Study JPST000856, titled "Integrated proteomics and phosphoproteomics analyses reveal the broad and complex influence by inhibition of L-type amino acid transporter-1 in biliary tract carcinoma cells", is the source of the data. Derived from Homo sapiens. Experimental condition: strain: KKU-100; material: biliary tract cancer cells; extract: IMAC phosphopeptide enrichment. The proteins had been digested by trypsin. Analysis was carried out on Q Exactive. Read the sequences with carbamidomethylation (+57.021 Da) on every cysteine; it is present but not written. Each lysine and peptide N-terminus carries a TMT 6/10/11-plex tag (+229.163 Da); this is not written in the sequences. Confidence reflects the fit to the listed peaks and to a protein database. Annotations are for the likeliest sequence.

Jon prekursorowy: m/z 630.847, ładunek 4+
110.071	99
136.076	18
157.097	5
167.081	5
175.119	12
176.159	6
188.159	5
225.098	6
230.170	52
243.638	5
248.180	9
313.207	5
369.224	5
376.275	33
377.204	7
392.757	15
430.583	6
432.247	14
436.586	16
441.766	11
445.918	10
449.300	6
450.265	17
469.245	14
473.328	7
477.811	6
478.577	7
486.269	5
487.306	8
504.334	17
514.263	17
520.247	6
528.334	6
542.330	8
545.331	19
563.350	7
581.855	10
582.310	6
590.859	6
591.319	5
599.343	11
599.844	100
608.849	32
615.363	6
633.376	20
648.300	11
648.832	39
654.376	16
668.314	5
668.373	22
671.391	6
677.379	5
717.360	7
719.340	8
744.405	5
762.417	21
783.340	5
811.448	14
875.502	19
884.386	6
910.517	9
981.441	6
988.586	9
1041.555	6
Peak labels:
mz,ion
376.275,y1
504.334,y2
633.376,y3
762.417,y4
875.502,y5
988.586,y6
591.319,b6²⁺
648.832,b7²⁺
717.360,b8²⁺
478.577,b8³⁺
487.306,y2-NH3
615.363,y3-H2O
744.405,y4-H2O
392.757,b3-H3PO4²⁺
449.300,b4-H3PO4²⁺
477.811,b5-H3PO4²⁺
542.330,b6-H3PO4²⁺
582.310,b6-H2O²⁺
599.844,b7-H3PO4²⁺
668.373,b8-H3PO4²⁺
110.071,immonium H
230.170,cleaved tag
Sequence: KQS[+79.9663]LGEDHVILEEQK - secure, 99%
Formula: C99[13C]12H186N24[15N]3O36P
Calculated monoisotopic mass: 2519.3605 Da
Protein match: Roquin-2 (RC3H2, Q9HBD1)
Protein's organism: Homo sapiens
Order not shown by the fragments: K1-E6